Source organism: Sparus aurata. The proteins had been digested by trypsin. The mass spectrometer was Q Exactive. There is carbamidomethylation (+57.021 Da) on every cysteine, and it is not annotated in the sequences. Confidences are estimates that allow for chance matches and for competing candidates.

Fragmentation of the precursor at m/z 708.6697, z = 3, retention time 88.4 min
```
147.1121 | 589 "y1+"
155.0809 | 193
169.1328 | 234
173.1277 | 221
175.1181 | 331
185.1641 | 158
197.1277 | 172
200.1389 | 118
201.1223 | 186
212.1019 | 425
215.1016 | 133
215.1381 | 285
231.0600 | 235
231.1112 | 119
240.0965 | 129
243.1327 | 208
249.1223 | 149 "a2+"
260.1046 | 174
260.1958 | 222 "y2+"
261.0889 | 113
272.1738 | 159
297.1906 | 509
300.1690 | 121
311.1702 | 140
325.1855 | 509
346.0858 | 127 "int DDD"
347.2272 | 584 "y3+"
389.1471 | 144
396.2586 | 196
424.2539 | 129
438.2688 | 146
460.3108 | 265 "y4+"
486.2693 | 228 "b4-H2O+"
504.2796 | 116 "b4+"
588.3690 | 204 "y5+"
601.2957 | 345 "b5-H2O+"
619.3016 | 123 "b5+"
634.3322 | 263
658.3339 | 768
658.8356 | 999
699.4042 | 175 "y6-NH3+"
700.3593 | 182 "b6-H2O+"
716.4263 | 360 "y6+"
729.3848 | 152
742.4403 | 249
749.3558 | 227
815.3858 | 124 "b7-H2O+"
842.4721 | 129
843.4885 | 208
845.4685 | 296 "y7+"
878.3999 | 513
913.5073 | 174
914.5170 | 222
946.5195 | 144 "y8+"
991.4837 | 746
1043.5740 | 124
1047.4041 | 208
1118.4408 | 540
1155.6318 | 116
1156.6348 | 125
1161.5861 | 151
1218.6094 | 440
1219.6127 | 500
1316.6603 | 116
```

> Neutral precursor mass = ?
2122.987 Da. Working: subtract the proton mass 1.00728 from the m/z, then multiply by 3.

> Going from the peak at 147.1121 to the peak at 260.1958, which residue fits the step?
The gap amounts to 113.0837; the matching residue is leucine or isoleucine (L/I) at residue mass 113.0841.

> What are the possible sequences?
- EFKVDVDDDDTEQQLSLK - confident

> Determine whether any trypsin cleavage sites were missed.
Total missed: 1 (after K3).

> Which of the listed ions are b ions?
b4 and b5.

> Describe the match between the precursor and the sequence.
The m/z should be 708.6708 in theory, so the error is -1.6 ppm.

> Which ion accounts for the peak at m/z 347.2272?
Assignment for m/z 347.2272: y3+, i.e. the last 3 residues (SLK), charge 1+.